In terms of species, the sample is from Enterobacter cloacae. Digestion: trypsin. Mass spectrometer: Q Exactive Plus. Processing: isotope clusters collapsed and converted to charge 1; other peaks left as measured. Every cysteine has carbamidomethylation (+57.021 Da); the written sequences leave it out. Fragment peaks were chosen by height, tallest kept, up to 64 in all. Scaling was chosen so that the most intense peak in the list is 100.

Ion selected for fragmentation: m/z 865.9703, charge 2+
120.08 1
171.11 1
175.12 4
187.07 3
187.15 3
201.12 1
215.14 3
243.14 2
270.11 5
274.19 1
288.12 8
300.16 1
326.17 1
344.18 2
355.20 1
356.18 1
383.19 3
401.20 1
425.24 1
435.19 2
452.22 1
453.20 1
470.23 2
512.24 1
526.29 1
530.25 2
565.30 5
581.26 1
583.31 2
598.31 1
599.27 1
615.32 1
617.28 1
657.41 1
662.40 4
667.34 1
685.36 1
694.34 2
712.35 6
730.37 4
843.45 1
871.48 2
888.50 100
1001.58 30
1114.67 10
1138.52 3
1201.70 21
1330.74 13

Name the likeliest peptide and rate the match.
GETLESLIPEAFAVVR, probability 0.99

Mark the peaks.
120.08 immonium F; 171.11 int(AV); 175.12 y1; 187.07 b2; 187.15 int(TL-CO); 201.12 int(SL); 215.14 int(TL); 243.14 int(LE); 270.11 b3-H2O; 274.19 y2; 288.12 b3; 326.17 int(ETL-H2O); 344.18 int(ETL); 383.19 b4-H2O; 401.20 b4; 512.24 b5-H2O; 530.25 b5; 599.27 b6-H2O; 615.32 int(PEAFAV); 617.28 b6; 662.40 y6; 712.35 b7-H2O; 730.37 b7; 843.45 b8; 871.48 y8-NH3; 888.50 y8; 1001.58 y9; 1114.67 y10; 1201.70 y11; 1330.74 y12

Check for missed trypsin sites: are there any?
Zero.

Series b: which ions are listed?
b2, b3, b4, b5, b6, b7 and b8.

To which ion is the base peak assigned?
Peak at m/z 888.50, assigned y8: the last 8 residues (PEAFAVVR), charge 1+.

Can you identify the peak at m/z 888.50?
Identity of m/z 888.50: y8 - the last 8 residues (PEAFAVVR), charge 1+.